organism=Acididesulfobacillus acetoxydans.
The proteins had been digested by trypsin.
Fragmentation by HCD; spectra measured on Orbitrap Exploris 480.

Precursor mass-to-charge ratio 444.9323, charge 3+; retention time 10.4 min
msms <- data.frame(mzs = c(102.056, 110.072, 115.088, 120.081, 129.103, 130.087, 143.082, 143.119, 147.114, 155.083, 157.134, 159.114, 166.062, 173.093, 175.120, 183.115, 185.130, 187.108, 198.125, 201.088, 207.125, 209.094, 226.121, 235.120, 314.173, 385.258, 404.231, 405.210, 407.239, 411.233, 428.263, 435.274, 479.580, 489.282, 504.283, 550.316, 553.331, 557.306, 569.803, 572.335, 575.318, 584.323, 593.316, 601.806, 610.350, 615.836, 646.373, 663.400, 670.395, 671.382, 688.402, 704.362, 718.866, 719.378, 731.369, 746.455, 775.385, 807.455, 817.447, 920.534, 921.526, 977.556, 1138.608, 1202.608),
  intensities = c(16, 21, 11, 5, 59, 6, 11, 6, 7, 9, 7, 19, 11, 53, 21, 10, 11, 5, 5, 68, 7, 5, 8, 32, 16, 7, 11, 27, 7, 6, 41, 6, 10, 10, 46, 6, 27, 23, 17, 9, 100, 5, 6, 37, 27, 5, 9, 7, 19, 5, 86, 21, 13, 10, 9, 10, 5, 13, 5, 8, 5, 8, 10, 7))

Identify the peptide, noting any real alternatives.
* INKGLHIEPGVR (0.99)

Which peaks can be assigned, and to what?
175.120 y1, 428.263 y4, 557.306 y5, 670.395 y6, 807.455 y7, 404.231 y7^2, 920.534 y8, 977.556 y9, 489.282 y9^2, 553.331 y10^2, 610.350 y11^2, 407.239 y11^3, 663.400 b6, 411.233 y4-NH3, 198.125 b4-H2O^2, 646.373 b6-NH3, 102.056 imm. E, 110.072 imm. H